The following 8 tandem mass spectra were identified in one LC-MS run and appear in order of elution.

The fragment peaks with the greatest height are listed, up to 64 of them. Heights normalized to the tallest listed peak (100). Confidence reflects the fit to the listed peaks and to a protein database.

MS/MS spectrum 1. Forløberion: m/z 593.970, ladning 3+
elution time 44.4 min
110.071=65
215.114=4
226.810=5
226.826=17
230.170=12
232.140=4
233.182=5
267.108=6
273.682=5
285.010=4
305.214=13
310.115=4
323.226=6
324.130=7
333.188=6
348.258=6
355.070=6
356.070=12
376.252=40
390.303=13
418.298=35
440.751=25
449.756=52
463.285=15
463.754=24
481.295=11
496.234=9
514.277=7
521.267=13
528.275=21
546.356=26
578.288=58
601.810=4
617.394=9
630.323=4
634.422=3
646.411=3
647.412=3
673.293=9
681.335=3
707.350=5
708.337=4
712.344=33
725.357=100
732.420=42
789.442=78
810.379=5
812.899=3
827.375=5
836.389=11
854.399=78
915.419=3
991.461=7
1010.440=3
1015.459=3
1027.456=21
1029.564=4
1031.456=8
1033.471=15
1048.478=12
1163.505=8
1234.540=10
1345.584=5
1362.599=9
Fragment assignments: y7 (725.357) | y8 (854.399) | b5 (789.442) | immonium H (110.071) | y6 (578.288) | b4 (732.420) | b1 (418.298) | b2 (546.356) | b6 2+ (463.754) | b7 2+ (528.275) | whole tag (305.214) | a1 (390.303) | y5 (521.267) | y10 (1048.478) | y8-H2O (836.389) | y12 (1234.540) | y9 2+ (496.234) | b3 (617.394) | y13 (1362.599) | y13-NH3 2+ (673.293) | y10-NH3 (1031.456) | y11 (1163.505) | int GHE (324.130) | y9 (991.461) | int HE (267.108) | y3 (333.188) | y13-NH3 (1345.584) | y7-H2O (707.350) | y2-NH3 (215.114) | b8 2+ (601.810) | y7-NH3 (708.337) | b9 2+ (630.323) | y2 (232.140) | int DGH (310.115)
Possible sequences:
  (+304.21)-IQADGHEFGSTTGR - 0.99
Measured neutral mass: 1778.888 Da
Order taken from the database: S10-T11, G13-R14

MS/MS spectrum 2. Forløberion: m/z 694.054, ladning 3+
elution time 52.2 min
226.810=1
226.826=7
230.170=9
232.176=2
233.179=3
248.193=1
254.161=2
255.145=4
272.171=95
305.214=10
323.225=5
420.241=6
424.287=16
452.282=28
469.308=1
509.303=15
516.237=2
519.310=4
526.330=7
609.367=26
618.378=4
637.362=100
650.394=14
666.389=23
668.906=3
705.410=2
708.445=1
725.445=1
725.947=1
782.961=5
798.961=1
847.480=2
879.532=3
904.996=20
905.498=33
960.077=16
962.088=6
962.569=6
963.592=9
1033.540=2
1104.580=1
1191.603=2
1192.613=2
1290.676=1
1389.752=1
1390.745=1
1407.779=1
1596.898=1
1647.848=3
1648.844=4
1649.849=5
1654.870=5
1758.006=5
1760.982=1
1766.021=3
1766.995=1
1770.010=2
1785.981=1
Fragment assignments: y2 (272.171) | b11 2+ isotope (905.498) | b11 2+ (904.996) | whole tag (305.214) | b1 (420.241) | b9 2+ (782.961) | y2-NH3 (255.145) | b2 (519.310) | b3 (618.378) | b7 2+ (668.906) | b4 (705.410) | y2-H2O (254.161) | y4 (516.237) | b10 2+ (847.480) | b8 2+ isotope (725.947) | b8 2+ (725.445)
Possible sequences:
  (+304.21)-DVVSAQK(+304.21)LDEDPR - 0.99
Measured neutral mass: 2079.140 Da
Order taken from the database: A5-K7, P12-R13

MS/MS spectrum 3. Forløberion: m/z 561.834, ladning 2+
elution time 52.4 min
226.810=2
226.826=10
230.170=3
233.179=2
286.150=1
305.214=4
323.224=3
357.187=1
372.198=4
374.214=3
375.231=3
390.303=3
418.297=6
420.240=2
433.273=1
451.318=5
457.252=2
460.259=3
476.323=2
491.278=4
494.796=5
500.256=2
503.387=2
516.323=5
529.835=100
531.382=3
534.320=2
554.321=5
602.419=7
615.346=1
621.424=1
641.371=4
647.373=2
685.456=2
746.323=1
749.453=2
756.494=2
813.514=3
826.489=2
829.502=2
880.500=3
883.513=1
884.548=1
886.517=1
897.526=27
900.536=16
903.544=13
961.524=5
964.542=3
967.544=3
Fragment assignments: parent-CH4SO 2+ (529.835) | b3 (602.419) | b1 (418.297) | y7-CH4SO (641.371) | whole tag (305.214) | b2 (531.382) | y4 (374.214) | a1 (390.303) | b6-CH4SO (813.514) | b4-CH4SO (685.456) | a2 (503.387) | y5-CH4SO (457.252) | b4 (749.453) | b5-CH4SO (756.494) | y4-NH3 (357.187) | b7-CH4SO (884.548) | y3-NH3 (286.150)
Possible sequences:
  (+304.21)-LLAM(+15.99)AGAR - 0.90
Measured neutral mass: 1121.653 Da
Order taken from the database: A5-R8

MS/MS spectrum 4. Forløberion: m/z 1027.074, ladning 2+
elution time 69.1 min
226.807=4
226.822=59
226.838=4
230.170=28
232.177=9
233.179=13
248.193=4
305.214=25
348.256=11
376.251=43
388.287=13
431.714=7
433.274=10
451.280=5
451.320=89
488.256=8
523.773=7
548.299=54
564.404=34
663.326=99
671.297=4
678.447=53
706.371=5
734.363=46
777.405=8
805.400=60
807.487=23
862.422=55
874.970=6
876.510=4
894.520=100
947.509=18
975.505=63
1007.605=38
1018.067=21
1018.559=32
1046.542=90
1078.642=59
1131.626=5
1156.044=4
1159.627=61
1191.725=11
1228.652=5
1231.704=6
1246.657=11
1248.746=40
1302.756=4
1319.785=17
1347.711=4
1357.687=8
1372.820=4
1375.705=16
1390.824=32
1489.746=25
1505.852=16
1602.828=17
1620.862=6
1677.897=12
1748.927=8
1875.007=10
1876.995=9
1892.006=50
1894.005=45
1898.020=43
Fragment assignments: y5 (894.520) | b4 (663.326) | b9 (1046.542) | y1 (451.320) | b8 (975.505) | b10 (1159.627) | b6 (805.400) | y7 (1078.642) | b7 (862.422) | b3 (548.299) | y3 (678.447) | b5 (734.363) | b1 (376.251) | y9 (1248.746) | y6 (1007.605) | y2 (564.404) | parent-NH3 2+ (1018.559) | y11 (1390.824) | whole tag (305.214) | b13 (1489.746) | y4 (807.487) | parent-H2O 2+ (1018.067) | a8 (947.509) | b14 (1602.828) | y10 (1319.785) | y12 (1505.852) | b12 (1375.705) | y14 (1677.897) | a1 (348.256) | y8 (1191.725) | b11 (1246.657) | b2 (433.274) | b12-H2O (1357.687) | a6 (777.405) | y13 (1620.862) | b11-H2O (1228.652) | a5 (706.371) | a10 (1131.626) | y11-H2O (1372.820) | y10-NH3 (1302.756) | a12 (1347.711) | y5-H2O (876.510)
Possible sequences:
  (+304.21)-AGDDAAGLAISENLK(+304.21) - 0.99
Measured neutral mass: 2052.133 Da
Order taken from the database: none

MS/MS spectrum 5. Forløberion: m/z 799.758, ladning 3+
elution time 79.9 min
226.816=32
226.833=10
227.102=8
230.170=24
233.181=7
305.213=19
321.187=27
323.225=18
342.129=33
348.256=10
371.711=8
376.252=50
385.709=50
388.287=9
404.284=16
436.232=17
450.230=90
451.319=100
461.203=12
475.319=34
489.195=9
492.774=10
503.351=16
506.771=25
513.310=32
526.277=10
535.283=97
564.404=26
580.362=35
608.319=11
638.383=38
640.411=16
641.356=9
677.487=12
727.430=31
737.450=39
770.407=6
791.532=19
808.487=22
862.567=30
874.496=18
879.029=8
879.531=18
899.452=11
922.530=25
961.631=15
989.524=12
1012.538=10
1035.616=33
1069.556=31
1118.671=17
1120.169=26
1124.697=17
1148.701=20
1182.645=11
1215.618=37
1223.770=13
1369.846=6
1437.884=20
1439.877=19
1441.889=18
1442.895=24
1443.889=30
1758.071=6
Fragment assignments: y1 (451.319) | b7 2+ (535.283) | b5 2+ (450.230) | b1 (376.252) | b4 2+ (385.709) | y7 (1215.618) | y2 (580.362) | int PED (342.129) | b2 (513.310) | b7 (1069.556) | y3 (727.430) | b3 2+ (321.187) | b6 2+ (506.771) | whole tag (305.213) | y4 (874.496) | y5 (989.524) | b8 (1182.645) | y7 2+ (608.319) | b5 (899.452) | b7-H2O 2+ (526.277) | b6 (1012.538) | a1 (348.256) | int PEDF (489.195) | int PE (227.102) | b4 (770.407)
Possible sequences:
  (+304.21)-AHQEELGIPEDFFEK(+304.21) - 0.99
Measured neutral mass: 2396.252 Da
Order taken from the database: P9-E10
Likely also present: (+304.21)-AVYVANLIK(+304.21) (2+), giving b2 (475.319) | y2 (564.404) | b3 (638.383) | y3 (677.487) | b4 (737.450) | y4 (791.532) | b5 (808.487) | y5 (862.567) | b6 (922.530) | y6 (961.631) | b7 (1035.616) | y7 (1124.697) | b8 (1148.701) | y8 (1223.770)

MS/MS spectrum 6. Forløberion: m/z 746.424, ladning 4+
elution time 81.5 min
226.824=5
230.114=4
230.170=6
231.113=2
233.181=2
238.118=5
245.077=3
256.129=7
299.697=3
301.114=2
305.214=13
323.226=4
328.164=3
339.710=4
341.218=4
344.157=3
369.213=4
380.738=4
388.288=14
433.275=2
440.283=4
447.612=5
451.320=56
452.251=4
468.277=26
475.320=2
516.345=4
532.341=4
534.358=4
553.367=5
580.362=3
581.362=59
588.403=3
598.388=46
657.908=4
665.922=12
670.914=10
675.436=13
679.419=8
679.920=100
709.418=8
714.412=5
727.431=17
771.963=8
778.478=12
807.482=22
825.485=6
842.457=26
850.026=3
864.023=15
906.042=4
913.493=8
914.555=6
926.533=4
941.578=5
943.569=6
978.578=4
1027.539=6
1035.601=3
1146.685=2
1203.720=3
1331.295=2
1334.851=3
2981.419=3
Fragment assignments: b6 2+ (679.920) | b2 (581.362) | y1 (451.320) | y2 (598.388) | b1 (468.277) | y4 (842.457) | b9 2+ (807.482) | y3 (727.431) | b10 2+ (864.023) | whole tag (305.214) | int PFTK(+304.21) (778.478) | b6-H2O 2+ (670.914) | b8 2+ (771.963) | y5 (913.493) | y3-H2O (709.418) | int PSA (256.129) | b4 (825.485) | y6 (1027.539) | b11 2+ (914.555) | int PSA-H2O (238.118) | a2 (553.367) | int PSAL (369.213) | b11-NH3 2+ (906.042) | int TK(+304.21) (534.358) | int TQ (230.114) | a1 (440.283) | b12 2+ (978.578) | int TK(+304.21)-H2O (516.345) | b5 (926.533) | int DE (245.077) | int TQN (344.157) | b13 2+ (1035.601) | y2 2+ (299.697) | int NAD (301.114)
Possible sequences:
  (+304.21)-YIPFTK(+304.21)PSALTQNADEFK(+304.21) - 0.99
Measured neutral mass: 2981.667 Da
Order taken from the database: P3-F4, P7-S8

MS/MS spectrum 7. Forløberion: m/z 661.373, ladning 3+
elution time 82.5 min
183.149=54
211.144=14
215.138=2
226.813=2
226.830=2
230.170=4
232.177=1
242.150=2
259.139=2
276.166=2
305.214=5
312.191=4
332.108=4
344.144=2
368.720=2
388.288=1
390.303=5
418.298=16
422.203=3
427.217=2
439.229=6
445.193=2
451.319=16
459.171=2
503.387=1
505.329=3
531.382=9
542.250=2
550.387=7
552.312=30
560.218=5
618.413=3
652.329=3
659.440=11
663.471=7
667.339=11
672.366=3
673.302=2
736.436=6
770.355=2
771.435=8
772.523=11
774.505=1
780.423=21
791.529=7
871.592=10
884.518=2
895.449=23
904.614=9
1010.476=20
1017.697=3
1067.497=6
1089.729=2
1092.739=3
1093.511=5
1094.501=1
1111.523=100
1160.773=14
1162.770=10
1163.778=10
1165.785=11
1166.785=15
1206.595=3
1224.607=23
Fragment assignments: y1 (451.319) | b4 (771.435) | y4 (736.436) | whole tag (305.214) | b3 (672.366) | b5 (884.518) | y4 2+ (368.720)
Possible sequences:
  (+304.21)-YGFVIQAYPGMK(+304.21) - 0.90
Measured neutral mass: 1981.097 Da
Order taken from the database: Y1-F3, Q6-Y8, P9-M11

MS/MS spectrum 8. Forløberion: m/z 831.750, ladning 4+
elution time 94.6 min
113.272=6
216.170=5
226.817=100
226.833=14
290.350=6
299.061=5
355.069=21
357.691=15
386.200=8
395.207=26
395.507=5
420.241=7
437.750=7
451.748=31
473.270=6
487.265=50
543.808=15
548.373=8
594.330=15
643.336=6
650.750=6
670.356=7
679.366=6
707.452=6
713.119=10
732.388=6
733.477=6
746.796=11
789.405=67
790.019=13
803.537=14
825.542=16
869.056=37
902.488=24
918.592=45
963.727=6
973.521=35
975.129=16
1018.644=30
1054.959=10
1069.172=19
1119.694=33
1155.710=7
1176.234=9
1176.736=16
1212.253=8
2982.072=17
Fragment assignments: b6 (789.405) | y11 2+ (918.592) | y10 2+ (869.056) | b8 (973.521) | y15 2+ (1119.694) | y13 2+ (1018.644) | b7 (902.488) | y14 2+ (1069.172) | y9 2+ (825.542) | y12 2+ (975.129) | y16 2+ isotope (1176.736) | y4 (803.537) | y8 2+ (790.019) | y15 3+ (746.796) | y14 3+ (713.119) | y16 2+ (1176.234) | b1 (420.241) | b5 (732.388) | y7 2+ (733.477) | b4-H2O (643.336)
Possible sequences:
  (+304.21)-DGPSAGIALTTSIVSAIMK(+304.21)VPVK(+304.21)R - 0.99
Measured neutral mass: 3322.971 Da
Order taken from the database: G2-A5, M18-V20, P21-R24

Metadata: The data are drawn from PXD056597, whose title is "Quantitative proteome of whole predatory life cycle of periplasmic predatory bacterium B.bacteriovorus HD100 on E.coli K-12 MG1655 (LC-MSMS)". The sample was taken from Bdellovibrio bacteriovorus HD100. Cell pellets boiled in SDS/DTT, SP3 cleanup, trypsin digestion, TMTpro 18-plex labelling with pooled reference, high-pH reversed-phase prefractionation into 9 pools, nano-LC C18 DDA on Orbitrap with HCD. Sample conditions: strain: HD100 and K-12 MG1655; material: cell pellet; genotype: wild type; medium: Ca/HEPES buffer. Proteins were digested with trypsin. Mass spectrometer: Orbitrap Fusion Lumos.